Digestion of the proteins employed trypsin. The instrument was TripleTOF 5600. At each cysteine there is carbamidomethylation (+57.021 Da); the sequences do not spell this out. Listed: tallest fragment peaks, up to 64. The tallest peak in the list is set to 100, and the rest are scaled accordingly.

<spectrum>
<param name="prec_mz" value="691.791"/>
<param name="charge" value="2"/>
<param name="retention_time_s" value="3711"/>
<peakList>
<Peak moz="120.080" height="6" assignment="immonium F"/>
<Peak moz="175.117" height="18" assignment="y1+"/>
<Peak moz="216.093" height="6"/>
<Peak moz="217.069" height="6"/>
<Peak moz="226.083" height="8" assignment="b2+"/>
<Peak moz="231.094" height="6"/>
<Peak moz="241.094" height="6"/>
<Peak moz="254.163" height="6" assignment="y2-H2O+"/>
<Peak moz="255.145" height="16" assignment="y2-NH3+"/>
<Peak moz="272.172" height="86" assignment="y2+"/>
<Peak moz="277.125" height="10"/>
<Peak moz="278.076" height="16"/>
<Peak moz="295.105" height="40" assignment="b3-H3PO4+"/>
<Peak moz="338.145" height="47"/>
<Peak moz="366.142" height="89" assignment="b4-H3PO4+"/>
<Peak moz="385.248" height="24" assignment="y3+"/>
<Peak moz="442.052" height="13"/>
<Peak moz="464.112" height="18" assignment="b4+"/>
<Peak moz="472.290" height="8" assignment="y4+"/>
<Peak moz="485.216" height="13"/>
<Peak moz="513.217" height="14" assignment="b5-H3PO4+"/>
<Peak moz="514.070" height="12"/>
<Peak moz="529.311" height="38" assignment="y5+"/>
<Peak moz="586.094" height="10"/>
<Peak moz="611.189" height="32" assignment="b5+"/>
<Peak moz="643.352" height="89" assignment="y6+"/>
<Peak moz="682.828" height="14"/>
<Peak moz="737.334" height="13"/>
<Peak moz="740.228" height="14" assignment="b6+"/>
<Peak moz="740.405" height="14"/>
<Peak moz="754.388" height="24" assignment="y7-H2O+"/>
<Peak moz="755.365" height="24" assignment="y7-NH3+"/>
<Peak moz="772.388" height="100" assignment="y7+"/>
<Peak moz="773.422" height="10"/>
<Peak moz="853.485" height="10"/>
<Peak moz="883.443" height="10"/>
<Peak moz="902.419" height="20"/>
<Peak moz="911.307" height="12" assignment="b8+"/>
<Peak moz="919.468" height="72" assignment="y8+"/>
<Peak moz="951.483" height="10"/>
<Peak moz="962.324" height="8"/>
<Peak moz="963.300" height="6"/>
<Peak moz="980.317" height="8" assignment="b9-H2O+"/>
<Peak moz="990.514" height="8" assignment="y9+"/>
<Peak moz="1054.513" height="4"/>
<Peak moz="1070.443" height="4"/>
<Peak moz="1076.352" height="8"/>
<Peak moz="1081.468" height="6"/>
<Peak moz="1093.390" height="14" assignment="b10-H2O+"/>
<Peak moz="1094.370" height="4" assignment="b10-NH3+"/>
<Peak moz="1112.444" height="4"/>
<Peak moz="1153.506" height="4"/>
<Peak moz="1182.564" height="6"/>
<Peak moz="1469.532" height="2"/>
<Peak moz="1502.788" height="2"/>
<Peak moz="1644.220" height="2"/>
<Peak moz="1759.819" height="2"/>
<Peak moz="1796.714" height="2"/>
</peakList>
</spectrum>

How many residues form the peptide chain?
12 amino acid residues.

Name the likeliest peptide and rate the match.
(-17.03)-QNS(+79.97)AFENGSLPR (firm)